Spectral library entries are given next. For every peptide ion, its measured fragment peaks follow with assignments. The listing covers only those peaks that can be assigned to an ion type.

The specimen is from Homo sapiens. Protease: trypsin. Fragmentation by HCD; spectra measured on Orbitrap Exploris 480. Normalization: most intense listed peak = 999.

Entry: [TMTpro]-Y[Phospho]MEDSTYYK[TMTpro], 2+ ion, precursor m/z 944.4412
	136.075=161 <imm(Y)>
	305.214=429 <cleaved tag>
	451.319=888 <y1>
	548.243=565 <b1>
	614.382=795 <y2>
	651.289=93 <a2>
	679.283=248 <b2>
	777.445=578 <y3>
	780.330=114 <a3>
	808.326=273 <b3>
	878.492=284 <y4>
	895.450=235 <p-H3PO4++>
	923.352=999 <b4>
	935.432=382 <p-H2O++>
	947.515=92 <y5-H2O>
	965.525=594 <y5>
	992.375=134 <b5-H2O>
	1010.384=190 <b5>
	1080.550=173 <y6>
	1093.421=318 <b6-H2O>
	1111.433=110 <b6>
	1209.594=179 <y7>
	1246.499=162 <a7>
	1256.485=374 <b7-H2O>
	1274.495=251 <b7>
	1340.634=271 <y8>
	1409.566=149 <a8>
	1437.558=276 <b8>
How sure: 0.99